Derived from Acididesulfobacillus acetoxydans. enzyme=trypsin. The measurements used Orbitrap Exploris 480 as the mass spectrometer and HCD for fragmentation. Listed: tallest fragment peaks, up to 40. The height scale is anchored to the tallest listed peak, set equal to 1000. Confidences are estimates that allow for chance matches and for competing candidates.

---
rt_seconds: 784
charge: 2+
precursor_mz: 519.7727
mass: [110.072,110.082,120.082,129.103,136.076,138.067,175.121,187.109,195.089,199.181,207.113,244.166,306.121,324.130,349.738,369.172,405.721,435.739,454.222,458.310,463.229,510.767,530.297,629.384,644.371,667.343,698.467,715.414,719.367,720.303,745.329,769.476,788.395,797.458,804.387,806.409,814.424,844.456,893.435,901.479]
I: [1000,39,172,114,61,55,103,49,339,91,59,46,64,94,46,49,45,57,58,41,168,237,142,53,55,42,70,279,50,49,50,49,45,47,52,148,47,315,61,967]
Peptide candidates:
1. HGEAGERLGL - 99%
Modified residues: none | Elemental formula: C43H71N15O15 | Theoretical neutral mass: 1037.5254 Da | Intensity explained: 64% | Organism: Acididesulfobacillus acetoxydans | Precursor neutral mass: 1037.531 Da | Residues whose order the peaks leave open: G5-E6, L8-G9
Identified fragments: 110.07 immonium H; 195.09 b2; 306.12 b3-H2O; 324.13 b3; 369.17 b7^2+; 454.22 b9^2+; 458.31 y4; 510.77 precursor-H2O^2+; 644.37 y6; 715.41 y7; 720.30 b7-NH3; 844.46 y8; 901.48 y9